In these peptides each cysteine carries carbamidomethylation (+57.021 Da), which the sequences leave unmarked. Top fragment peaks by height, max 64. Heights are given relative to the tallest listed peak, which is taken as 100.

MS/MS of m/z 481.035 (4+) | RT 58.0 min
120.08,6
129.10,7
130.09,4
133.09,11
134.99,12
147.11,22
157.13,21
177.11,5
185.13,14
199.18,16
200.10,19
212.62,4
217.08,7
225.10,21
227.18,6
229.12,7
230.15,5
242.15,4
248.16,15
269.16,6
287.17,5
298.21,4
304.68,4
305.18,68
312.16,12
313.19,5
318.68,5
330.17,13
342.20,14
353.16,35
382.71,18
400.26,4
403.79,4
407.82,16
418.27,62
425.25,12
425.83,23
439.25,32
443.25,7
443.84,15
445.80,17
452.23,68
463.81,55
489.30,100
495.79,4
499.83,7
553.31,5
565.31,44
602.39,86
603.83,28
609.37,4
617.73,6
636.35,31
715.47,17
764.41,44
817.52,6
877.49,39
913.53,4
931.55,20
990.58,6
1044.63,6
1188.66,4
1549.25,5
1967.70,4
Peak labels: y1 147.11; y2 248.16; y3 305.18; y4 418.27; y5 489.30; y6 602.39; y7 715.47; y9 931.55; y10 1044.63; b2 225.10; b3 353.16; b4 452.23; b5 565.31; b6 636.35; b6^2 318.68; b7 764.41; b7^2 382.71; b8 877.49; b8^2 439.25; b9 990.58; b9^2 495.79; b10^2 553.31; b11^2 603.83; y1-H2O 129.10; y1-NH3 130.09; y2-H2O 230.15; y3-H2O 287.17; y4-H2O 400.26; y9-H2O 913.53; LA-CO internal 157.13; LA internal 185.13; LL-CO internal 199.18; AQ internal 200.10; DT internal 217.08; LL internal 227.18; LD internal 229.12; QL internal 242.15; LLA internal 298.21; LDT-H2O internal 312.16; LAQ internal 313.19; LDT internal 330.17; LLD internal 342.20; LLDT internal 443.25
ID: SHQVLAQLLDTLLAIGTK (99%)
Mods: none
Formula: C86H149N23O26
Theoretical neutral mass: 1920.1044 Da
From protein: Integrator complex subunit 4 (INTS4, Q96HW7)
Protein positions: 123-140
Neutral mass: 1920.111 Da

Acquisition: Species sampled: Homo sapiens. Digest: trypsin. Fragmentation method: HCD.